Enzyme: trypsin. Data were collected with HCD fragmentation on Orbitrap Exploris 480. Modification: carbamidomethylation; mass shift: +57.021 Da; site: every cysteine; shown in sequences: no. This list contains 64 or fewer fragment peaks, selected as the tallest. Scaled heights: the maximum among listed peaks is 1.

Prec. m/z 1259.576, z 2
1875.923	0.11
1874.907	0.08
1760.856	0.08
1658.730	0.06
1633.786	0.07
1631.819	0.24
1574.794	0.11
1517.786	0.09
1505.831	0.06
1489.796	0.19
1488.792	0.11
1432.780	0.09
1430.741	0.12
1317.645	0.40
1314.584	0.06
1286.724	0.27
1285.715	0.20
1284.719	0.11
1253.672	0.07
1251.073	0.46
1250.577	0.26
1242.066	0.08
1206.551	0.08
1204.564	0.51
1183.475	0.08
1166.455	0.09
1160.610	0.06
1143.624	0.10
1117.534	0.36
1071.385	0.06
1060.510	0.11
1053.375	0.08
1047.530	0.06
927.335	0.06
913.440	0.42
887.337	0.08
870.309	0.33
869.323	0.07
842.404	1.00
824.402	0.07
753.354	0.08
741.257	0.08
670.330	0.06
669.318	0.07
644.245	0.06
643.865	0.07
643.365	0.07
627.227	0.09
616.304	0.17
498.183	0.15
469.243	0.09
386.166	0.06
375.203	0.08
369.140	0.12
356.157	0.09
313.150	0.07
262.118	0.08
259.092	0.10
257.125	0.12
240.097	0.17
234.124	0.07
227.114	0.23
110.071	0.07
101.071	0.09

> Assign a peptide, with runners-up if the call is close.
QQEEENEGGSILSGFAPEFLEHA
How sure: almost certain, 99%

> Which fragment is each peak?
842.404 y7, 1204.564 y11, 1251.073 parent-17^2, 913.440 y8, 1317.645 y12, 1117.534 y10, 870.309 b7-17, 1250.577 parent-18^2, 1631.819 y16, 227.114 y2, 616.304 y5, 240.097 b2-17, 498.183 b4-17, 1430.741 y13, 257.125 b2, 369.140 b3-17, 1574.794 y15, 1875.923 y18+i, 1060.510 y9, 259.092 internal EE, 101.071 a1, 469.243 y4, 356.157 y3, 627.227 b5-17, 1517.786 y14, 1206.551 b22-17^2, 1874.907 y18, 753.354 internal PEFLEH, 1760.856 y17, 1183.475 b11-18, 887.337 b7, 824.402 y7-18, 110.071 H immonium, 869.323 b7-18, 644.245 b5, 386.166 b3, 927.335 b8-17, 1071.385 b10-17, 1658.730 b16-18, 1314.584 b12

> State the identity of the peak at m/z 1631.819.
m/z 1631.819 is y16: the last 16 residues (GGSILSGFAPEFLEHA), charge 1+.

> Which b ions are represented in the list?
b2, b3, b5, b7 and b12.